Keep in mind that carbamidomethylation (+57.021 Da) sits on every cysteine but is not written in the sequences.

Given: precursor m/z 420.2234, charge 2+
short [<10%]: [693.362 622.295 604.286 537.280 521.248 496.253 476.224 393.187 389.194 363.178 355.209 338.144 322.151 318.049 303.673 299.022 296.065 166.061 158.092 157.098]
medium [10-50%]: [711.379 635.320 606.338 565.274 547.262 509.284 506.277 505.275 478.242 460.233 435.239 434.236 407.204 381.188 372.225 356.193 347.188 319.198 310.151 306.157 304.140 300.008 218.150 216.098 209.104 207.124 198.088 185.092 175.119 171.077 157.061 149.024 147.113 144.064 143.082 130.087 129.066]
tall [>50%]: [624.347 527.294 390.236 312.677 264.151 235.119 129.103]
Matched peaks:
m/z 147.113: y(1) +K
m/z 218.150: y(2) +A
m/z 319.198: y(3) +T
m/z 390.236: y(4) +A
m/z 527.294: y(5) +H
m/z 264.151: y(5) 2+
m/z 624.347: y(6) +P
m/z 312.677: y(6) 2+
m/z 711.379: y(7) +S
m/z 356.193: y(7) 2+
m/z 129.066: b(2) +GA
m/z 216.098: b(3) +S
m/z 521.248: b(6) +PHA
m/z 622.295: b(7) +T
m/z 129.103: y(1)-H2O
m/z 130.087: y(1)-NH3
m/z 372.225: y(4)-H2O
m/z 509.284: y(5)-H2O
m/z 606.338: y(6)-H2O
m/z 303.673: y(6)-H2O 2+
m/z 693.362: y(7)-H2O
m/z 347.188: y(7)-H2O 2+
m/z 198.088: b(3)-H2O
m/z 604.286: b(7)-H2O
m/z 157.098: internal SP-CO
m/z 185.092: internal SP
m/z 207.124: internal PH-CO
m/z 209.104: internal HA
m/z 235.119: internal PH
m/z 304.140: internal SPH-H2O
m/z 306.157: internal PHA
m/z 310.151: internal HAT
m/z 322.151: internal SPH
m/z 381.188: internal HATA
m/z 393.187: internal ASPH
m/z 407.204: internal PHAT
m/z 478.242: internal PHATA
Plausible peptides:
* GASPHATAK (almost certain)
Calculated monoisotopic mass: 838.4297 Da
Precursor mass error: +3.0 ppm
Intensity explained: 78%
Cleavages seen: 7 of 8
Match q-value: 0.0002
Precursor neutral mass: 838.432 Da
Order not fixed by the main ion series: G1-A2

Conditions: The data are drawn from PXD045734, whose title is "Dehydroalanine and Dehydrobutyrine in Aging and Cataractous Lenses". In terms of species, the sample is from Homo sapiens. Conditions of this sample: material: lens fiber cells; extract: urea-insoluble fraction. Protease: trypsin. How were the spectra acquired? On Q Exactive, using HCD.